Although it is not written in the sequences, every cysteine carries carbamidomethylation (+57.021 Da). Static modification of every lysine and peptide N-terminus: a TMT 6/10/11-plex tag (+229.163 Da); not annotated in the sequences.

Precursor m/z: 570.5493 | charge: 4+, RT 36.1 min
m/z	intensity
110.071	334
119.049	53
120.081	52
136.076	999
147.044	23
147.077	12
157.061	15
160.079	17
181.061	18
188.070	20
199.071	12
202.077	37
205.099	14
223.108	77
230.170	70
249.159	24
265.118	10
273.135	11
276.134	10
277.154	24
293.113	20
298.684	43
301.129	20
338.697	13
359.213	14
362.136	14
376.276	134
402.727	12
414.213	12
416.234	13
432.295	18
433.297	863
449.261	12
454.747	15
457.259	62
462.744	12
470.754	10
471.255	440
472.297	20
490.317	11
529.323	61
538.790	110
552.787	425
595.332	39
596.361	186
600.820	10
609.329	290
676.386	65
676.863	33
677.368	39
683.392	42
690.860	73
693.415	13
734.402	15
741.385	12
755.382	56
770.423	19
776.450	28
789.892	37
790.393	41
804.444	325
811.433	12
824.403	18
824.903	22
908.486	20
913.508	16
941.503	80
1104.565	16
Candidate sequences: {"EGLFQHYLYESSYGK": "99%"}
Formula: C101[13C]8H157N21[15N]2O30
Theoretical neutral mass: 2278.1676 Da
Mass error: +0.2 ppm
Explained intensity: 86%
Bond coverage: 14 of 14
Neutral mass: 2278.168 Da
What each peak is: 376.276 [y1] | 433.297 [y2] | 596.361 [y3] | 298.684 [y3++] | 683.392 [y4] | 770.423 [y5] | 359.213 [b1] | 416.234 [b2] | 529.323 [b3] | 676.386 [b4] | 804.444 [b5] | 941.503 [b6] | 471.255 [b6++] | 1104.565 [b7] | 552.787 [b7++] | 609.329 [b8++] | 690.860 [b9++] | 755.382 [b10++] | 462.744 [b6-NH3++] | 600.820 [b8-NH3++] | 789.892 [b11-H2O++] | 776.450 [a5] | 913.508 [a6] | 249.159 [internal-YL-CO] | 265.118 [internal-YE-CO] | 273.135 [internal-HY-CO] | 276.134 [internal-FQ] | 277.154 [internal-YL] | 293.113 [internal-YE] | 301.129 [internal-HY] | 414.213 [internal-HYL] | 110.071 [imm H] | 120.081 [imm F] | 136.076 [imm Y] | 230.170 [cleaved tag] | 790.393 [b11-H2O++ isotope]

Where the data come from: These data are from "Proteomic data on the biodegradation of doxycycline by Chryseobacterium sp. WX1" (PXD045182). The sample comes from Chryseobacterium sp. P567. Sample details: strain: WX1; material: cells; time: 24 h; medium: doxycycline degradation medium. Cleavage enzyme: trypsin. For these measurements the instrument was Orbitrap Exploris 480 and fragmentation was done by HCD.